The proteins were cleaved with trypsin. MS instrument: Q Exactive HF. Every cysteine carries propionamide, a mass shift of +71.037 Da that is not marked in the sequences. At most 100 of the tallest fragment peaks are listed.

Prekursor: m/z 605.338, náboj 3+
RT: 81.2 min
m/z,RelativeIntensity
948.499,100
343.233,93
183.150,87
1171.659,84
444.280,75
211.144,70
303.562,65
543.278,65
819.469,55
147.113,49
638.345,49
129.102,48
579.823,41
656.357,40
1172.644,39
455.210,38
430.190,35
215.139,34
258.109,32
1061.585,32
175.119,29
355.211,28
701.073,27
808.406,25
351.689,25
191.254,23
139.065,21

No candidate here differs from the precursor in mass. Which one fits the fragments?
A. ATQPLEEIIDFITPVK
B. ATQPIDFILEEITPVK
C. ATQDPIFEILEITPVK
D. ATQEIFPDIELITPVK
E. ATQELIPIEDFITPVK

It is E, ATQELIPIEDFITPVK. Matches among the b and y ions: 4 for A, 3 for B, 3 for C, 5 for D and 10 for E.

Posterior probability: 0.99
Assignments:
mz,ion
948.499,y8
343.233,y3
183.150,int IP-CO
444.280,y4
211.144,int IP
543.278,b5
819.469,y7
147.113,y1
638.345,b6-H2O
129.102,y1-H2O
579.823,y10++
656.357,b6
455.210,int PIED
430.190,b4
215.139,int IT
258.109,int QE
1061.585,y9